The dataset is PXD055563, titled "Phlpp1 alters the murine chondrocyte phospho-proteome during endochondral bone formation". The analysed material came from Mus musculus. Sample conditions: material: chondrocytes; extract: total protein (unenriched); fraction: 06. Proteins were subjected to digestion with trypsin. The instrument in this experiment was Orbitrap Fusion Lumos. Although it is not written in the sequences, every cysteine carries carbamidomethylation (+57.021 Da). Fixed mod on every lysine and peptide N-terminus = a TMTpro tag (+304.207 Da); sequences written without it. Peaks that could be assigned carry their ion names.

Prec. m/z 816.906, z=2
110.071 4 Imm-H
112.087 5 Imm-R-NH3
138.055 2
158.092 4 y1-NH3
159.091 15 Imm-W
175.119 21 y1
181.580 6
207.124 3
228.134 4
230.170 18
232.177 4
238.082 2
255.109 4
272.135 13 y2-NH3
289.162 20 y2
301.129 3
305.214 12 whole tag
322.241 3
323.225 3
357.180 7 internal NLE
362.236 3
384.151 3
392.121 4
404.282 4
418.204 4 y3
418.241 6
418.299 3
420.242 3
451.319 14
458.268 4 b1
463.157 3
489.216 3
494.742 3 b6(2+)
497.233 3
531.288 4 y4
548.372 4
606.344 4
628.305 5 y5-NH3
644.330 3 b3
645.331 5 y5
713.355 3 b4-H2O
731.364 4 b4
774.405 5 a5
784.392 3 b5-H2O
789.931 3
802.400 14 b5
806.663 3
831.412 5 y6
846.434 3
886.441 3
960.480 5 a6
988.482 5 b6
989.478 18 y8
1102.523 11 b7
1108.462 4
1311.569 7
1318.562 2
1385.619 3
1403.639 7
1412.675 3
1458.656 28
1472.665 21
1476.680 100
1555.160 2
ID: H[+15.9949]GESAWNLENR [90%]
Modified residues: oxidation on H1
Formula: C63[13C]7H106N20[15N]2O23
Calculated monoisotopic mass: 1631.7977 Da
Source protein: Phosphoglycerate mutase 1 (Pgam1, Q9DBJ1)
Location: 11-21
Taxon: Mus musculus